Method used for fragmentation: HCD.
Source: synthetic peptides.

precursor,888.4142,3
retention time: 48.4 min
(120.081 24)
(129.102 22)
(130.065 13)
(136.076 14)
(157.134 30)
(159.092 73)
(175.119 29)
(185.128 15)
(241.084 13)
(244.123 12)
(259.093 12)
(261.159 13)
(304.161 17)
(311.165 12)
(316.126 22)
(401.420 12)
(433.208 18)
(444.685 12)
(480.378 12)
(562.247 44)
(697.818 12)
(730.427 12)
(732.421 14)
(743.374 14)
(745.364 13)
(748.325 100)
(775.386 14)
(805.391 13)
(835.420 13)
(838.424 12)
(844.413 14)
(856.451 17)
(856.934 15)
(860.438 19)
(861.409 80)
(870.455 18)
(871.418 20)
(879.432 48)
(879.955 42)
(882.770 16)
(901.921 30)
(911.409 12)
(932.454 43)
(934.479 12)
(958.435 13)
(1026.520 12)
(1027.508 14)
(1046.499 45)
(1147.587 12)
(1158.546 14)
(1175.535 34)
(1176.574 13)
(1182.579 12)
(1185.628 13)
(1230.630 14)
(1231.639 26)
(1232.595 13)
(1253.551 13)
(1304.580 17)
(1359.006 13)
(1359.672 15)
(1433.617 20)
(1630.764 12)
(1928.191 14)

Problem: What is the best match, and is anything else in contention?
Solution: ALWEDKTSLWEEENALWEEER
Estimated confidence: confident

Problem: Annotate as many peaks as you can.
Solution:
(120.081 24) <none>
(129.102 22) <none>
(130.065 13) <none>
(136.076 14) <none>
(157.134 30) <a2>
(159.092 73) <Imm-W>
(175.119 29) <y1>
(185.128 15) <b2>
(241.084 13) <EE-H2O internal>
(244.123 12) <none>
(259.093 12) <EE internal>
(261.159 13) <none>
(304.161 17) <y2>
(311.165 12) <none>
(316.126 22) <none>
(401.420 12) <none>
(433.208 18) <y3>
(444.685 12) <none>
(480.378 12) <none>
(562.247 44) <y4>
(697.818 12) <none>
(730.427 12) <none>
(732.421 14) <none>
(743.374 14) <b6>
(745.364 13) <none>
(748.325 100) <y5>
(775.386 14) <none>
(805.391 13) <none>
(835.420 13) <none>
(838.424 12) <none>
(844.413 14) <b7>
(856.451 17) <none>
(856.934 15) <none>
(860.438 19) <none>
(861.409 80) <y6>
(870.455 18) <none>
(871.418 20) <none>
(879.432 48) <none>
(879.955 42) <none>
(882.770 16) <none>
(901.921 30) <b15²⁺>
(911.409 12) <none>
(932.454 43) <y7>
(934.479 12) <none>
(958.435 13) <none>
(1026.520 12) <b9-H2O>
(1027.508 14) <b9-NH3>
(1046.499 45) <y8>
(1147.587 12) <none>
(1158.546 14) <none>
(1175.535 34) <y9>
(1176.574 13) <none>
(1182.579 12) <none>
(1185.628 13) <none>
(1230.630 14) <b10>
(1231.639 26) <none>
(1232.595 13) <none>
(1253.551 13) <none>
(1304.580 17) <y10>
(1359.006 13) <none>
(1359.672 15) <b11>
(1433.617 20) <y11>
(1630.764 12) <none>
(1928.191 14) <none>

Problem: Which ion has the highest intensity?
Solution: Identity of m/z 748.325: y5 - the last 5 residues (WEEER), charge 1+.